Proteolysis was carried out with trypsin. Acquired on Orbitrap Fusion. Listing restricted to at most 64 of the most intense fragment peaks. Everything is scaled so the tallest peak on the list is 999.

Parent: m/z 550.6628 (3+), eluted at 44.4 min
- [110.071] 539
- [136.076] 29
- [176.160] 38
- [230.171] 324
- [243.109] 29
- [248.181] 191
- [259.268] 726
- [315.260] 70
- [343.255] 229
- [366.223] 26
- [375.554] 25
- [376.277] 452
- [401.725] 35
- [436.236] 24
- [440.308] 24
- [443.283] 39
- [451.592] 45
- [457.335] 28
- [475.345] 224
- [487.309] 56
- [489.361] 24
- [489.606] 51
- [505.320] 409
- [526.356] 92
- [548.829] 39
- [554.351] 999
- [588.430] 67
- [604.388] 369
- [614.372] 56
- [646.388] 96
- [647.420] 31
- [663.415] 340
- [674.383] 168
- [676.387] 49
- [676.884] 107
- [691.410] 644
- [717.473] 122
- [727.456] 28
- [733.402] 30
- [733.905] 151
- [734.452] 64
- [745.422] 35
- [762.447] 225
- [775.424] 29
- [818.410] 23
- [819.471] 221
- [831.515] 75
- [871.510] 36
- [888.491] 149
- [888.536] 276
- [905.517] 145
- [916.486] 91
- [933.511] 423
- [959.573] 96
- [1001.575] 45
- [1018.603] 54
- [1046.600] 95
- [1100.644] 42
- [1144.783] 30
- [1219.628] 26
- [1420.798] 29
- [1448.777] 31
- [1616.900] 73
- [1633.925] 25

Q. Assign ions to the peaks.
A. 554.351 (b3); 691.410 (b4); 110.071 (immonium H); 376.277 (y1); 933.511 (b7); 505.320 (y2); 604.388 (y3); 663.415 (a4); 230.171 (intact tag); 888.536 (y6); 343.255 (b1); 762.447 (b5); 819.471 (b6); 674.383 (b4-NH3); 905.517 (a7); 717.473 (y4); 959.573 (y7); 1046.600 (b8); 526.356 (a3); 916.486 (b7-NH3); 831.515 (y5); 315.260 (a1); 734.452 (a5); 487.309 (y2-H2O); 1018.603 (a8); 871.510 (y6-NH3); 745.422 (b5-NH3); 401.725 (b6-NH3(2+)); 243.109 (int(AGN)); 440.308 (b2)

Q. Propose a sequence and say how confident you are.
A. (tmt)-LPNHAGNLVEK(tmt)
Estimated confidence: 0.99

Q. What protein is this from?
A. UDP-N-acetylenolpyruvoylglucosamine reductase (murB, P18579), residues 231 to 241.